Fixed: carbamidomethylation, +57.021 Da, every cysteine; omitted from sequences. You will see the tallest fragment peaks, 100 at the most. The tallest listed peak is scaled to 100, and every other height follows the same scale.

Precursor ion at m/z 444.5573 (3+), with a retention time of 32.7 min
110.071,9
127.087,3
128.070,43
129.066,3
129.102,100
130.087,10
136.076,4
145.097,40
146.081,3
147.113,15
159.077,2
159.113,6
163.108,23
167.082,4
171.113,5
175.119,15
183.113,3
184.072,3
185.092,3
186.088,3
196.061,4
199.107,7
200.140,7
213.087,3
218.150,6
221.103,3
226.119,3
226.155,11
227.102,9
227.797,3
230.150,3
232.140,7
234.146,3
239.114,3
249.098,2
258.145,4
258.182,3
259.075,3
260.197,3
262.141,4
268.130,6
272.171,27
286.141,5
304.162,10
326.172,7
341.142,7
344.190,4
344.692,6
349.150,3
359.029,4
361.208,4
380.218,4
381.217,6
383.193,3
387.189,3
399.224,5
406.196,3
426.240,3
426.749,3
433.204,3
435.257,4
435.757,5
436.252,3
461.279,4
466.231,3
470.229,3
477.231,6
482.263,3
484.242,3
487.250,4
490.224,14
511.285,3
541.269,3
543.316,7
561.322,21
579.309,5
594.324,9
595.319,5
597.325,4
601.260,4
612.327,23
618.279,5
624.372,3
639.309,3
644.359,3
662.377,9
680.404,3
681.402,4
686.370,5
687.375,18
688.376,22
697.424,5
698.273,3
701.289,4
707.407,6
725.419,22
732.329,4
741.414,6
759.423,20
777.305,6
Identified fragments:
mz,ion
175.119,y(1)
230.150,b(2)
304.162,y(2)
433.204,y(3)
470.229,b(4)-17
487.250,b(4)
490.224,y(4)
601.260,y(5)-17
618.279,y(5)
732.329,y(6)
Candidate sequences:
#1 TKEQINQGEER: 0.90
Modifications: none; Elemental formula: C53H90N18O22; Monoisotopic mass: 1330.6477 Da; Bonds covered: 8 of 10; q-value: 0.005; Source protein: Structural maintenance of chromosomes protein 6 (Smc6, Q924W5); Species: Mus musculus; Order not shown by the fragments: T1-K2, E3-Q4

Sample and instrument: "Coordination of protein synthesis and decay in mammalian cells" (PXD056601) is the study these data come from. The biological source of the sample is Mus musculus. The digesting enzyme was trypsin. The mass spectrometer used was Orbitrap Exploris 480, with HCD as the fragmentation method.